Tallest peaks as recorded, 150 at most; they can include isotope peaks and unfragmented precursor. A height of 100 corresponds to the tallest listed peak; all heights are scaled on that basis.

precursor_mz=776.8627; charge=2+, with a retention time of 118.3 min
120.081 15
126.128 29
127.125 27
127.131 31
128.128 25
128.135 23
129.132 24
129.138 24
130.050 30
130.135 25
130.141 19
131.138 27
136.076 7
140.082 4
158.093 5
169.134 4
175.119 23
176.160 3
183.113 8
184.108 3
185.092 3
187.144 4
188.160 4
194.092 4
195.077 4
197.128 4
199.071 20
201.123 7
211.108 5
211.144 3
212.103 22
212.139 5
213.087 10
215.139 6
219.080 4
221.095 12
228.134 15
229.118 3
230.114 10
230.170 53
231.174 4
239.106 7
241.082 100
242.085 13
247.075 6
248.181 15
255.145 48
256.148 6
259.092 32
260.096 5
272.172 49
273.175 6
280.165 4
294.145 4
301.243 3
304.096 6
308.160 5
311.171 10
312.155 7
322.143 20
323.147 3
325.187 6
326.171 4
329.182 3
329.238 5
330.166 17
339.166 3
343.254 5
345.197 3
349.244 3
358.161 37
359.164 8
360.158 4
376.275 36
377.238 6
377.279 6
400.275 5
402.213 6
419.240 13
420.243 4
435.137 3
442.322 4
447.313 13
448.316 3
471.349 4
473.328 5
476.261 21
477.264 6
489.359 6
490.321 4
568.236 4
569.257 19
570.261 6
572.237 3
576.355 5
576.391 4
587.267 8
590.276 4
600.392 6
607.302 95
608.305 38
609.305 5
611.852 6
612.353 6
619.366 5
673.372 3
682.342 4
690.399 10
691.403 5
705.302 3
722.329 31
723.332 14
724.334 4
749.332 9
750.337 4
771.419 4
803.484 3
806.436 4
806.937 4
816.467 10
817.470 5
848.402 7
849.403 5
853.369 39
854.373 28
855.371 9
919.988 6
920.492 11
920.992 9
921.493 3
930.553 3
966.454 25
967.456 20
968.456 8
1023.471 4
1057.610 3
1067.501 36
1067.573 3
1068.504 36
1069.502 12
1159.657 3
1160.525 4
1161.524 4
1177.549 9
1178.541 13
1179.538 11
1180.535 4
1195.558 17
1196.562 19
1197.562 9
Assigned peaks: y1 +R (175.119), y2 +P (272.172), y3 +F (419.240), y4 +G (476.261), y5 +M (607.302), y6 +D (722.329), y7 +M (853.369), y8 +L (966.454), y9 +T (1067.501), y10 +Q (1195.558), b2 +(ac)-SE (259.092), b3 +V (358.161), b5 +QT (587.267), y1-NH3 (158.093), y2-NH3 (255.145), y3-NH3 (402.213), y5-NH3 (590.276), y6-NH3 (705.302), y10-H2O (1177.549), y10-NH3 (1178.541), b2-H2O (241.082), b5-H2O (569.257), b6-H2O (682.342), a3 (330.166), TL-CO internal (187.144), TL-H2O internal (197.128), EV-CO internal (201.123), EV-H2O internal (211.108), QT-H2O internal (212.103), TL internal (215.139), MD-CO internal (219.080), VQ internal (228.134), EV internal (229.118), QT internal (230.114), MD internal (247.075), DMG internal (304.096), VQT-H2O internal (311.171), VQT internal (329.182), LMD internal (360.158), MDMG internal (435.137), imm(F) (120.081), reporter (126.128), reporter (127.125), reporter (127.131), reporter (128.128), reporter (128.135), reporter (129.132), reporter (129.138), reporter (130.135), reporter (130.141), reporter (131.138), b2-H2O iso1 (242.085), y2-NH3 iso1 (256.148), b2 iso1 (260.096), y2 iso1 (273.175), b3 iso1 (359.164), y3 iso1 (420.243), y4 iso1 (477.264), b5-H2O iso1 (570.261), y5 iso1 (608.305), y5 iso2 (609.305), y6 iso1 (723.332), y6 iso2 (724.334), y7 iso1 (854.373), y7 iso2 (855.371), y8 iso1 (967.456), y8 iso2 (968.456), y9 iso1 (1068.504), y9 iso2 (1069.502), y10-NH3 iso1 (1179.538), y10-NH3 iso2 (1180.535), y10 iso1 (1196.562), y10 iso2 (1197.562)
Putative peptide: (ac)-SEVQTLMDMGFPR - 0.99
PTMs: acetylation on the N-terminus; Elemental formula: C66H105N17O22S2; Calculated monoisotopic mass: 1551.7062 Da; Precursor mass error: +3.0 ppm; Precursor neutral mass: 1551.711 Da; Residues whose order the peaks leave open: S1-E2

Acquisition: The analysed material came from Drosophila melanogaster. Experimental condition: run type: fraction series; strain: w1118; material: thorax (skeletal muscle), male; mixed conditions: age 1 week and 8 weeks; fraction: 15. Protein digestion was performed with trypsin. The instrument in this experiment was Orbitrap Fusion; ions were fragmented by HCD.